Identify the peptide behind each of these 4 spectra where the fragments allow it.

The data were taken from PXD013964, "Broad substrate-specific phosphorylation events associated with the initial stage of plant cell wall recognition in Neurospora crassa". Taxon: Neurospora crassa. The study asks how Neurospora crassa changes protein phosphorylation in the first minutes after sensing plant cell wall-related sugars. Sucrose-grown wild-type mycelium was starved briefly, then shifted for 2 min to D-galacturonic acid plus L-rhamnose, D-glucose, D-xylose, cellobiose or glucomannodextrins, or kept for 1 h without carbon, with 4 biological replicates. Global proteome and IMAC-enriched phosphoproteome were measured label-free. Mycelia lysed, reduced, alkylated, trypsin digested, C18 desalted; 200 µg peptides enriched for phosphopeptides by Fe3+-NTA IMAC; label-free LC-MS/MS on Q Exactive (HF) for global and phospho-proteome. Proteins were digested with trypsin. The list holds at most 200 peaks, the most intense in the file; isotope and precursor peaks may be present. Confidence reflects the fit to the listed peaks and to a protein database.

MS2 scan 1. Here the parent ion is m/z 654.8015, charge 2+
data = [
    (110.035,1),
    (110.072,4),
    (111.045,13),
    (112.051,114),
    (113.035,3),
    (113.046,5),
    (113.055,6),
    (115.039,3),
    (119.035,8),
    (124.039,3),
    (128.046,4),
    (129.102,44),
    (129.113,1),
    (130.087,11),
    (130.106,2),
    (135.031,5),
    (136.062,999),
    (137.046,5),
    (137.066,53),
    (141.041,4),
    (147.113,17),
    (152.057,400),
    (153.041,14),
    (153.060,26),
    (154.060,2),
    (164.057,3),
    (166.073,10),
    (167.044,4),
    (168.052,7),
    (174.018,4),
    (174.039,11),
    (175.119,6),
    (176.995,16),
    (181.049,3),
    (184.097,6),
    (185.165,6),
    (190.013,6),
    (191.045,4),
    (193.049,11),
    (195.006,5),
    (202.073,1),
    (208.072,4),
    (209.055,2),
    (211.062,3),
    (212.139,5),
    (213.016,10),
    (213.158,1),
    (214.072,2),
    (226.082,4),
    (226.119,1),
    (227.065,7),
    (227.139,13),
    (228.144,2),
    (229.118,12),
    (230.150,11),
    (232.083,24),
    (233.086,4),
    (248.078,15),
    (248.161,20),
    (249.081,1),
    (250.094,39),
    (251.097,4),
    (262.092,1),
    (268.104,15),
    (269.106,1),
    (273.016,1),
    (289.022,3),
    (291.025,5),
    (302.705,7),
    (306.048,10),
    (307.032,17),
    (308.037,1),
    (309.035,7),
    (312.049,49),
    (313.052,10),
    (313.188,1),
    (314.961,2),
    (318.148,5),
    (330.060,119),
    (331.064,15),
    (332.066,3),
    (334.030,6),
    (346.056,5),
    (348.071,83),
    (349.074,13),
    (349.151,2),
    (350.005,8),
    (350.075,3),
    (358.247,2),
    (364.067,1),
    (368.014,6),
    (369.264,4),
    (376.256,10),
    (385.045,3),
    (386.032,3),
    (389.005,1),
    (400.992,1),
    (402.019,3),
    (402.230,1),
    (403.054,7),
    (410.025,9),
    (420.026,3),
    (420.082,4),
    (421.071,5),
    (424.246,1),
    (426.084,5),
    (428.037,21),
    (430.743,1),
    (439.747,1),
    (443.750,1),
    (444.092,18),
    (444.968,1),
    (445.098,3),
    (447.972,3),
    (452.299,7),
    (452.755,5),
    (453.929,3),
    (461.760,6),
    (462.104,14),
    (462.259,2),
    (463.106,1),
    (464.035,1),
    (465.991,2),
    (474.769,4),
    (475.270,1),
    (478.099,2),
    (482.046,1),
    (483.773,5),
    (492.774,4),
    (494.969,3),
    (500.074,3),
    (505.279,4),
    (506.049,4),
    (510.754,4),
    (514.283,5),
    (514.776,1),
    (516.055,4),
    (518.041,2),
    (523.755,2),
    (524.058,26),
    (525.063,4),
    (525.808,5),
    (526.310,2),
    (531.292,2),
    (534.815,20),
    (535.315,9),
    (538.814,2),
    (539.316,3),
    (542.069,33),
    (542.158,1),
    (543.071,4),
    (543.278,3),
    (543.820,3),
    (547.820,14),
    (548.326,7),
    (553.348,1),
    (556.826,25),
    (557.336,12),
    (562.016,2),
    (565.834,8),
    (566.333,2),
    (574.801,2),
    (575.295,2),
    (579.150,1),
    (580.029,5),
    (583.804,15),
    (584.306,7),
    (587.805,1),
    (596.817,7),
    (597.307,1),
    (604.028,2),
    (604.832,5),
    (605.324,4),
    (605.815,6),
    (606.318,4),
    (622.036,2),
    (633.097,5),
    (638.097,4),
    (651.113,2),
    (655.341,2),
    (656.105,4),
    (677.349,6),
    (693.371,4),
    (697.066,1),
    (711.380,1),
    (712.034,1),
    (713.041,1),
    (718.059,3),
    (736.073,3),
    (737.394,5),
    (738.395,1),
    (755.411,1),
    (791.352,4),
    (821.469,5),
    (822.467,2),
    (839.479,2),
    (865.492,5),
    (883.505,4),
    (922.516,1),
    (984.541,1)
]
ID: LVRT(+79.97)TS(+79.97)DKTK (prob. 20%); LVRTT(+79.97)S(+79.97)DKTK (prob. 20%); LVRT(+79.97)T(+79.97)SDKTK (prob. 10%)
Same sequence; the site is what is uncertain.
Annotated peaks for the leading candidate: 129.10: y1-H2O; 248.16: y2; 147.11: y1; 230.15: y2-H2O; 130.09: y1-NH3; 376.26: y3; 452.30: b4-H3PO4; 605.82: precursor-H3PO4^2+; 185.17: a2; 369.26: b3; 606.32: precursor-H3PO4^2+ M+1; 358.25: y3-H2O; 130.11: y1-H2O M+1; 129.11: imm. R; 553.35: b5-H3PO4; 213.16: b2

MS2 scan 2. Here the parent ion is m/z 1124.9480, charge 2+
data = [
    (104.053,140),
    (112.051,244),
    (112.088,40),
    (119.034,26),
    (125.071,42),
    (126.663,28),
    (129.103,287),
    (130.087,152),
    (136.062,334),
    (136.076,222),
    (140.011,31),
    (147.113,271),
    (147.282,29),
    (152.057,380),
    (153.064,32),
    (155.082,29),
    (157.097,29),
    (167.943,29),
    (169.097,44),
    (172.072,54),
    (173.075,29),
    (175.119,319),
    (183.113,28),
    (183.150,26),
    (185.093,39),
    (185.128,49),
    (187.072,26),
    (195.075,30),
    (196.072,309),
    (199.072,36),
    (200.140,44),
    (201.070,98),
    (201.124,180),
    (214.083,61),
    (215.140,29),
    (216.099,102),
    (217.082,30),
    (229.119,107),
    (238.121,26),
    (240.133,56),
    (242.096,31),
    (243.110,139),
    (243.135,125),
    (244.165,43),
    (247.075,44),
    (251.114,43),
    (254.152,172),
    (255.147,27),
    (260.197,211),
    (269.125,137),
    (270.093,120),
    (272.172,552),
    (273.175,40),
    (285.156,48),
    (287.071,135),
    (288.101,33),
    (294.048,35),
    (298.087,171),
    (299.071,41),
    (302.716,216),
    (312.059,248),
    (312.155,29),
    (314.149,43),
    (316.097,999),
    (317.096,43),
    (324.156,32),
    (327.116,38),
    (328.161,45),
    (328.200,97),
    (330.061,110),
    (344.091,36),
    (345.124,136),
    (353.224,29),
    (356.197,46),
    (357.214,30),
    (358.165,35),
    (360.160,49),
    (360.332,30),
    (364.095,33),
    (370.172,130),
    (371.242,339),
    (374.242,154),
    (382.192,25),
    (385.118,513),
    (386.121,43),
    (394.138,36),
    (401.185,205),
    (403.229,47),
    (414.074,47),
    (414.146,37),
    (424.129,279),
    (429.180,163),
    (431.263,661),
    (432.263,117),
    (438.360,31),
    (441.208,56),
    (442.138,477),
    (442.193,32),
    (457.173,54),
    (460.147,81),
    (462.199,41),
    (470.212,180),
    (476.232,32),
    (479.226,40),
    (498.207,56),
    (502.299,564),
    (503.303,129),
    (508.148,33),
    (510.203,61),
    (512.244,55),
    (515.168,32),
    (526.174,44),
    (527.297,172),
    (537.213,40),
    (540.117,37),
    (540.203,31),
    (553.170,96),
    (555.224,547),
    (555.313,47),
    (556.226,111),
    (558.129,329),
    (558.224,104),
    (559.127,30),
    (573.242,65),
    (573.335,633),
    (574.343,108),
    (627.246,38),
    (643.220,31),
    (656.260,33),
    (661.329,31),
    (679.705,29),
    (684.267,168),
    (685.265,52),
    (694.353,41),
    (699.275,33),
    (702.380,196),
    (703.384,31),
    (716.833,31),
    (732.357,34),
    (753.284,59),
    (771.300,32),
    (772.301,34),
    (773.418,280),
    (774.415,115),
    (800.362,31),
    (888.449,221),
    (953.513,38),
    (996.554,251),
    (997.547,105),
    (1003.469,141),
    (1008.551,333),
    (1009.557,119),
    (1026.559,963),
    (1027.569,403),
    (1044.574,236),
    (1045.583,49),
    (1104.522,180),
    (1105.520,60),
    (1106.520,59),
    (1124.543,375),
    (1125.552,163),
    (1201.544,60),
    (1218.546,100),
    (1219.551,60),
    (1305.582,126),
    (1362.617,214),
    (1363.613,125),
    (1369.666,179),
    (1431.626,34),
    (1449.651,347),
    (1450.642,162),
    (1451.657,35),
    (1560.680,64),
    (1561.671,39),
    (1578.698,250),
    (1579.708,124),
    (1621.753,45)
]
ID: GSS(+79.97)MDIESGSNTDDAEAAGNLK (prob. 65%); GS(+79.97)SMDIESGSNTDDAEAAGNLK (prob. 35%)
Same sequence; the site is what is uncertain.
Organism: Neurospora crassa
Annotated peaks for the leading candidate: 431.26: y4; 573.34: y6; 502.30: y5; 1449.65: y15; 558.13: b5; 129.10: y1-H2O; 773.42: y8; 147.11: y1; 1578.70: y16; 312.06: b3; 888.45: y9; 1362.62: y14; 260.20: y2; 702.38: y7; 1104.52: y11; 1450.64: y15 M+1; 374.24: y3; 130.09: y1-NH3; 1003.47: y10; 104.05: imm. M; 243.11: internal-AGN; 345.12: b4-H3PO4; 503.30: y5 M+1; 1305.58: y13; 1363.61: y14 M+1; 1579.71: y16 M+1; 432.26: y4 M+1; 774.42: y8 M+1; 574.34: y6 M+1; 1218.55: y12; 460.15: b5-H3PO4; 573.24: b6-H3PO4; 1560.68: y16-H2O; 214.08: b3-H3PO4; 1201.54: y12-NH3; 1219.55: y12 M+1; 1105.52: y11 M+1; 1106.52: y11 M+2; 360.16: internal-MDI; 285.16: internal-GNL; 414.07: internal-S(+79.97)MD; 314.15: internal-AAGN; 1561.67: y16-H2O M+1; 540.12: b5-H2O; 358.17: internal-DIE; 294.05: b3-H2O; 1451.66: y15 M+2; 1431.63: y15-H2O; 703.38: y7 M+1; 357.21: y3-NH3; 559.13: b5 M+1

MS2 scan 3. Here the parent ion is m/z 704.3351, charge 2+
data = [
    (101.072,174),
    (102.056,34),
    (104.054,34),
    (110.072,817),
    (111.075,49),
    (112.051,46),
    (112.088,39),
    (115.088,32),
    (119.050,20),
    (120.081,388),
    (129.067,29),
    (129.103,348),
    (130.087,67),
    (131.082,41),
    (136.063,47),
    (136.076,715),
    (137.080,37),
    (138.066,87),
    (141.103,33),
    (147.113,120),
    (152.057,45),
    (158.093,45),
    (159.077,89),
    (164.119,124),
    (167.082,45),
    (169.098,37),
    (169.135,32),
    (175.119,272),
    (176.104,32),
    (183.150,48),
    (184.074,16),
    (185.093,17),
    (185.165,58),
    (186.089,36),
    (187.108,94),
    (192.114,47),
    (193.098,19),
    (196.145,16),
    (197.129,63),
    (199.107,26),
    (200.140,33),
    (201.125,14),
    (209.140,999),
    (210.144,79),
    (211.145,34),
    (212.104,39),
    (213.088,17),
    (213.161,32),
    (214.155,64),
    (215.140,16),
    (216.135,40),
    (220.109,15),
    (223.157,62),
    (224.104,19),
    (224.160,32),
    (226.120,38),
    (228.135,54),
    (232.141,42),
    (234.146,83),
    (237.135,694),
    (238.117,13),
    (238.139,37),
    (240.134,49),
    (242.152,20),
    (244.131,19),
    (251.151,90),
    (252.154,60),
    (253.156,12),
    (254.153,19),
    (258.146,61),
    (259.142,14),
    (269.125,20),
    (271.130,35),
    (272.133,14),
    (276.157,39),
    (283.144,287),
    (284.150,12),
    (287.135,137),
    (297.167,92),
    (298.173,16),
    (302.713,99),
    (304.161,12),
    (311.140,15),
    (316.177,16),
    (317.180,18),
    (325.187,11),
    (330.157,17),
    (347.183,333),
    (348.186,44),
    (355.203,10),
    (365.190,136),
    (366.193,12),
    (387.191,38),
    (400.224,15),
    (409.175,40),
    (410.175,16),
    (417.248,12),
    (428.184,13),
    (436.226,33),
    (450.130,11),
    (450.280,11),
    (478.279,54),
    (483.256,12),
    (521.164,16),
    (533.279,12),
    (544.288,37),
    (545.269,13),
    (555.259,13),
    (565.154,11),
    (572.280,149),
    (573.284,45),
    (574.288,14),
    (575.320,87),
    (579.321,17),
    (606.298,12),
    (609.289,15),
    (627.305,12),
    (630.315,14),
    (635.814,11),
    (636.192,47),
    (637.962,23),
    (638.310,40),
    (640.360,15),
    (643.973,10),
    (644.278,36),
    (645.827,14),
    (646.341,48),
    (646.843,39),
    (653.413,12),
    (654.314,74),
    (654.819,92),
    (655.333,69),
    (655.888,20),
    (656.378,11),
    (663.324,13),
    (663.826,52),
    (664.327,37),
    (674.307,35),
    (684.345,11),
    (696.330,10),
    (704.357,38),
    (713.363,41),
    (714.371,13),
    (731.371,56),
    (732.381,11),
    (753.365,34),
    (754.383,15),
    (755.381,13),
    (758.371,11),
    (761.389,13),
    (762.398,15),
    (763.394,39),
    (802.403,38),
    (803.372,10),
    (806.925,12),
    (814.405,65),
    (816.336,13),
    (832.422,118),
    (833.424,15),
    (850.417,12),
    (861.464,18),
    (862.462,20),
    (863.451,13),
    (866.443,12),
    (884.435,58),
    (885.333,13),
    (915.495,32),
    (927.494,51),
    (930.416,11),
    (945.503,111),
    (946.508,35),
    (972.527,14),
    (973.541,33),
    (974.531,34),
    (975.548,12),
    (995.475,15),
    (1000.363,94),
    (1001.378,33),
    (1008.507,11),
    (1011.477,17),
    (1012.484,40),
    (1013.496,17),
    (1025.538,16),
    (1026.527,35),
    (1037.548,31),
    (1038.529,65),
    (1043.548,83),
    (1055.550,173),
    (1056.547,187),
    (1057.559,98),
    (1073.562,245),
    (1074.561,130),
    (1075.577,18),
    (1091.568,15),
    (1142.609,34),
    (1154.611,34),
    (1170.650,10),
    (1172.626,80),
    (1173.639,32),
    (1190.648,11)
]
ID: HVQITS(+79.97)SGTLER (prob. 55%); HVQIT(+79.97)SSGTLER (prob. 20%); HVQITSS(+79.97)GTLER (prob. 20%)
Same sequence; the site is what is uncertain.
Organism: Neurospora crassa
Annotated peaks for the leading candidate: 209.14: a2; 110.07: imm. H; 237.14: b2; 347.18: b3-H2O; 175.12: y1; 1073.56: y10-H3PO4; 101.07: imm. Q; 287.14: y2-NH3; 365.19: b3; 1074.56: y10-H3PO4 M+1; 832.42: y8-H3PO4; 945.50: y9-H3PO4; 575.32: y5; 1172.63: y11-H3PO4; 210.14: a2 M+1; 731.37: y7-H3PO4; 478.28: b4; 111.08: imm. H M+1; 158.09: y1-NH3; 348.19: b3-H2O M+1; 112.09: imm. R-NH3; 238.14: b2 M+1; 946.51: y9-H3PO4 M+1; 102.06: imm. E; 1173.64: y11-H3PO4 M+1; 579.32: b5; 833.42: y8-H3PO4 M+1; 400.22: y3-NH3; 816.34: b7-NH3; 417.25: y3; 304.16: y2; 366.19: b3 M+1; 635.81: y11^2+; 732.38: y7-H3PO4 M+1; 450.28: a4

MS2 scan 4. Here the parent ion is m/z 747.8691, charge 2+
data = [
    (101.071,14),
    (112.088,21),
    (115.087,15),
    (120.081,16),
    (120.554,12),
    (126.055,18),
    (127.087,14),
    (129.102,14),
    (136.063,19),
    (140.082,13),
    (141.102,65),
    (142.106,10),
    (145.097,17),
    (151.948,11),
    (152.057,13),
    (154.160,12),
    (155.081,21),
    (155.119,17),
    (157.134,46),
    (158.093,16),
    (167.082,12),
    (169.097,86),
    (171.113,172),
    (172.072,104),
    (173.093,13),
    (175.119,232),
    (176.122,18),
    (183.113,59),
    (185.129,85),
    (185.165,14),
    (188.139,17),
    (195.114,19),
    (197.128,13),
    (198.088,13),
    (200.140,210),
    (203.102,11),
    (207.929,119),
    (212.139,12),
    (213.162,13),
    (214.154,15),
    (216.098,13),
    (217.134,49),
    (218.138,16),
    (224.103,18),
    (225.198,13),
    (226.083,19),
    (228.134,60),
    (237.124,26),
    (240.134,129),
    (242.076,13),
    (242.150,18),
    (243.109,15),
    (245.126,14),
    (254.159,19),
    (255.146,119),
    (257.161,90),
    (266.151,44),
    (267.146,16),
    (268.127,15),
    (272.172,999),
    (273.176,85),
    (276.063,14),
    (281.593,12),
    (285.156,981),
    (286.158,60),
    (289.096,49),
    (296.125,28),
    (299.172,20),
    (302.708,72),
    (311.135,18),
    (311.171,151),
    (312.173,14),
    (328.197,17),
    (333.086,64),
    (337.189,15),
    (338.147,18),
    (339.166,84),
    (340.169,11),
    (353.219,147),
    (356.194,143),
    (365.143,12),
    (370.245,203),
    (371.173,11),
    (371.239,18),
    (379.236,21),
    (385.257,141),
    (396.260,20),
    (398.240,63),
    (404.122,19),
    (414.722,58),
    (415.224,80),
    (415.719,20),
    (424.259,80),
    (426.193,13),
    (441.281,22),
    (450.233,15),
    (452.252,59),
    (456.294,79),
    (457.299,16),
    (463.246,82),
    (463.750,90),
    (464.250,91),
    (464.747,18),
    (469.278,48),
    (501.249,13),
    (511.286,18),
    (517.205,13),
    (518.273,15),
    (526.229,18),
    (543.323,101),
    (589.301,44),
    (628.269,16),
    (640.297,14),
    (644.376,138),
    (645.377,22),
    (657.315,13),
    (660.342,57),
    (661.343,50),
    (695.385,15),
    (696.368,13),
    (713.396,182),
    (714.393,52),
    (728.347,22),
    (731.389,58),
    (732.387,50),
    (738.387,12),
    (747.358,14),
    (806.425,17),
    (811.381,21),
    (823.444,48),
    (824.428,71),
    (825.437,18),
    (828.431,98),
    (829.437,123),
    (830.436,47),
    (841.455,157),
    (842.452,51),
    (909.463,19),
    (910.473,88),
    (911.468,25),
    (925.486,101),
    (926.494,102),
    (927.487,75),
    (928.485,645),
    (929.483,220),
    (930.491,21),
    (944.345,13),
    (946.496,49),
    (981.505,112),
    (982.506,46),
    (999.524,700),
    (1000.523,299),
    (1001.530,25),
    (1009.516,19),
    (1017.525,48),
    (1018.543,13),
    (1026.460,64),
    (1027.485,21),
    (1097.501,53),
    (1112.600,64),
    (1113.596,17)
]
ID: LGNIASQS(+79.97)TSAIPR (prob. 98%)
Mods: phosphorylation on S8 | Precursor mass error: -0.2 ppm | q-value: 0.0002 | Organism: Neurospora crassa
Annotated peaks: 272.17: y2; 285.16: b3; 999.52: y10-H3PO4; 928.49: y9-H3PO4; 1000.52: y10-H3PO4 M+1; 175.12: y1; 929.48: y9-H3PO4 M+1; 200.14: internal-NI-CO; 370.25: a4; 713.40: y7-H3PO4; 171.11: b2; 841.46: y8-H3PO4; 356.19: internal-GNIA; 385.26: y3; 644.38: y6; 255.15: y2-NH3; 172.07: internal-GN; 543.32: y5; 257.16: a3; 273.18: y2 M+1; 185.13: internal-IA; 456.29: y4; 1026.46: y9; 1112.60: y11-H3PO4; 398.24: b4; 228.13: internal-NI; 286.16: b3 M+1; 452.25: b5-NH3; 1097.50: y10; 714.39: y7-H3PO4 M+1; 842.45: y8-H3PO4 M+1; 469.28: b5; 157.13: internal-IA-CO; 1001.53: y10-H3PO4 M+2; 441.28: a5; 645.38: y6 M+1; 112.09: imm. R-NH3; 930.49: y9-H3PO4 M+2; 299.17: internal-NIA; 254.16: y2-H2O; 176.12: y1 M+1; 1113.60: y11-H3PO4 M+1; 158.09: y1-NH3; 457.30: y4 M+1; 267.15: b3-H2O; 268.13: b3-NH3; 101.07: imm. Q; 216.10: internal-SQ; 198.09: internal-SQ-H2O